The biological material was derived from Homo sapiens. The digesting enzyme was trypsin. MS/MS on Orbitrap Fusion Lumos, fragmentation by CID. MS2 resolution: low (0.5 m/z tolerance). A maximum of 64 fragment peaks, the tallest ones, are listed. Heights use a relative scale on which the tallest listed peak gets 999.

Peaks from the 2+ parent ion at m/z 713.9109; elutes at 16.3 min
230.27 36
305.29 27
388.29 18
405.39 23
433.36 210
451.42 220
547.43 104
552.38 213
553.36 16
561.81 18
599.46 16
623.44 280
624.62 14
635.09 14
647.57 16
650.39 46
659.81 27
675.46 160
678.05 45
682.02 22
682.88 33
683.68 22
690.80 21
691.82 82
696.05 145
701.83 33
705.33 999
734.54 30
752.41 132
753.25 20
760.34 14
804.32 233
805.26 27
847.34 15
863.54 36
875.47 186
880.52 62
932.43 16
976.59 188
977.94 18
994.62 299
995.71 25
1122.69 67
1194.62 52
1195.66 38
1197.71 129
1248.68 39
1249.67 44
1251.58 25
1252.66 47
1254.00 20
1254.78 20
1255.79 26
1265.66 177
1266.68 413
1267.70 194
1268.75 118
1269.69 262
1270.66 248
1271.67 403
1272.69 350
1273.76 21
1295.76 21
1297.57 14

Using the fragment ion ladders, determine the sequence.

With a charge of 2+, the precursor at m/z 713.9109 amounts to 1425.807 Da as a neutral molecule.

y series, reading in from the C-terminus, initial value water plus a proton (19.018):
y1 451.42: +432.40 = K(+304.21)
y2 552.38: +100.96 = T
y3 623.44: +71.06 = A
y4 752.41: +128.97 = E
y5 880.52: +128.11 = Q
y6 994.62: +114.10 = N
Step from the last y ion to MH+: 432.19 = Q with the terminal +304.21

b ladder (N-terminus first), start = proton (1.007):
b1 433.36: +432.35 = Q with the terminal +304.21
b2 547.43: +114.07 = N
b3 675.46: +128.03 = Q
b4 804.32: +128.86 = E
b5 875.47: +71.15 = A
b6 976.59: +101.12 = T
Final b -> MH+ less water: 432.21 = K(+304.21)

Peptide: [+304.2071]-QNQEATK[+304.2071] | calculated mass: 1425.807 Da.

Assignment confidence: confident, 99%
Peak labels: 451.42 y1+; 552.38 y2+; 623.44 y3+; 752.41 y4+; 880.52 y5+; 994.62 y6+; 433.36 b1+; 547.43 b2+; 675.46 b3+; 804.32 b4+; 875.47 b5+; 976.59 b6+; 734.54 y4-H2O+; 863.54 y5-NH3+; 405.39 a1+; 705.33 precursor-H2O++; 553.36 y2+ M+1; 624.62 y3+ M+1; 753.25 y4+ M+1; 805.26 b4+ M+1; 995.71 y6+ M+1